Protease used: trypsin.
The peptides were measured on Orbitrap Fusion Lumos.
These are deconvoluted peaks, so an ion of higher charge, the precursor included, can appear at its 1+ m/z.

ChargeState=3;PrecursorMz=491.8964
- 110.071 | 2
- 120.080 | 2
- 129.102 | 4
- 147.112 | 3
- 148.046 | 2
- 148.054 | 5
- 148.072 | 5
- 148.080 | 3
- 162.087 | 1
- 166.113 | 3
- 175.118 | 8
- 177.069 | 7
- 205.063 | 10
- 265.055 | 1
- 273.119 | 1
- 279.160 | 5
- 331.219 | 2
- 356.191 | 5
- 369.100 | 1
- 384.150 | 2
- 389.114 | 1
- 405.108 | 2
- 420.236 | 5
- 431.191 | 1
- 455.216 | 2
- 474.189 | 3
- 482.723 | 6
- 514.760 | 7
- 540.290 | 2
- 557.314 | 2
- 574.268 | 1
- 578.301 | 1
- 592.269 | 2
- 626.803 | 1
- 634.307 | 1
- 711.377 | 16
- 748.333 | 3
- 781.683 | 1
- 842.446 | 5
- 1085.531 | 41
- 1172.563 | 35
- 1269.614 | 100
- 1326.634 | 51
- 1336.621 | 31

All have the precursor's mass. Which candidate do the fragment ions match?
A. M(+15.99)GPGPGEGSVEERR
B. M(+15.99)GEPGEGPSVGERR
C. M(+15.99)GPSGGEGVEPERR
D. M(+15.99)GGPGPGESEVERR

M(+15.99)GPSGGEGVEPERR, labeled C. The number of matched b and y ions is 7 for A, 6 for B, 12 for C and 6 for D.

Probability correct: 0.99
What each peak is:
- 166.11: y2^2
- 175.12: y1
- 177.07: a2
- 205.06: b2
- 279.16: y4^2
- 331.22: y2
- 455.22: VEPE internal
- 514.76: y9^2
- 540.29: y4-17
- 557.31: y4
- 626.80: y12-17^2
- 842.45: y7
- 1085.53: y10
- 1172.56: y11
- 1269.61: y12
- 1326.63: y13